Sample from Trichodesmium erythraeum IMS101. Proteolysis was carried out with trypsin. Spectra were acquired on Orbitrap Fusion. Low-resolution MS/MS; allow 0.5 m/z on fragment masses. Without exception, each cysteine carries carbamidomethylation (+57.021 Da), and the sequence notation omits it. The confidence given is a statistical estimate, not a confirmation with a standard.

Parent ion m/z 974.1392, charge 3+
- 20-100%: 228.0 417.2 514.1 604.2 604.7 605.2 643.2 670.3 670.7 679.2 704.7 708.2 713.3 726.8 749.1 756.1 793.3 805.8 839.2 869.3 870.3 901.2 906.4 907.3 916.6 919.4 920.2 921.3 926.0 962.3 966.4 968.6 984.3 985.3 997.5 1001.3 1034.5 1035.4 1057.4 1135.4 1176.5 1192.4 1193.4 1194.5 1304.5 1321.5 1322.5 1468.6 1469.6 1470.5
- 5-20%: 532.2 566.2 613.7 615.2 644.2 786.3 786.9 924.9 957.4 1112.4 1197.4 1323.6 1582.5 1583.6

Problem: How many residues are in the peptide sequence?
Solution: The peptide has 25 residues.

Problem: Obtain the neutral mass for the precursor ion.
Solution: 2919.396 Da, from (m/z − 1.00728) × 3.

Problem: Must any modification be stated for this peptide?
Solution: No.

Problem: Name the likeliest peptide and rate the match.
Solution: LRDEEPEDKLNIFEGTQLNFDNGAR
Match probability: 99%

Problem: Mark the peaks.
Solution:
417.2	y4
532.2	y5
679.2	y6
793.3	y7
906.4	y8
1034.5	y9
1135.4	y10
1192.4	y11
1321.5	y12
1468.6	y13
514.1	b4
643.2	b5
869.3	b7
984.3	b8
1112.4	b9
613.7	b10++
670.3	b11++
726.8	b12++
228.0	y2-H2O
1304.5	y12-NH3
966.4	b8-H2O
615.2	a5
644.2	b5 M+1
907.3	y8 M+1
1322.5	y12 M+1

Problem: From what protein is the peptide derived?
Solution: Hemolysin-type calcium-binding region (Tery_0424, Q119E0), residues 577 to 601.

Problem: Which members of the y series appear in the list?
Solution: y4, y5, y6, y7, y8, y9, y10, y11, y12 and y13.